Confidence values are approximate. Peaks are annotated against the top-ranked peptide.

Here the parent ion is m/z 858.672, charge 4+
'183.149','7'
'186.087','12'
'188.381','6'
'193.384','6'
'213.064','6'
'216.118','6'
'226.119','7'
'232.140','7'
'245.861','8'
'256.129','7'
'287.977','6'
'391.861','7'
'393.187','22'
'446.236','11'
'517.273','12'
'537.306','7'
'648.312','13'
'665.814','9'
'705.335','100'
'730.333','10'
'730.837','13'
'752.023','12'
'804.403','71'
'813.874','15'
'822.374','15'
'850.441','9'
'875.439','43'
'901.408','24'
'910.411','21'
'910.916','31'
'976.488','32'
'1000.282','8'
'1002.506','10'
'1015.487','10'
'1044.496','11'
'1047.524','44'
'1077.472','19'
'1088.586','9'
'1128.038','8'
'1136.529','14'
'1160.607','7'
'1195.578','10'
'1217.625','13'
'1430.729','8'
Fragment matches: y4 = 446.24 | y5 +A = 517.27 | y6 +M = 648.31 | y7 +G = 705.34 | y8 +V = 804.40 | y9 +A = 875.44 | y10 +T = 976.49 | y11 +A = 1047.52 | y12 +I = 1160.61 | y13 +G = 1217.63 | b3 +TPG = 256.13 | b4 +H = 393.19 | b10 = 1077.47 | b13++ +PGV = 665.81 | b14++ +E = 730.33 | b18++ = 910.41 | b20++ +PL = 1015.49 | b23++ +GQG = 1136.53 | b16-H2O++ = 822.37 | b18-H2O++ = 901.41 | GQ internal = 186.09 | b14++ isotope = 730.84 | b18++ isotope = 910.92
Top candidate: TPGHPEYGHTPGVETTTGPLGQGIATAVGMAAAER (confident)
PTMs: none
Formula: C147H231N43O50S
Calculated monoisotopic mass: 3430.6576 Da
Intensity explained: 76%
Species: Chlorobaculum tepidum
Observed mass: 3430.659 Da
Order not fixed by the main ion series: T1-G3, P5-T10, P11-V13, T15-G18, P19-L20, G21-Q22, A32-R35

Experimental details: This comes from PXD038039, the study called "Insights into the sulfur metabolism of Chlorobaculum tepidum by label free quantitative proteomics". The analysed material came from Chlorobaculum tepidum TLS. Digestion was done with trypsin. Fragment ions were generated by HCD.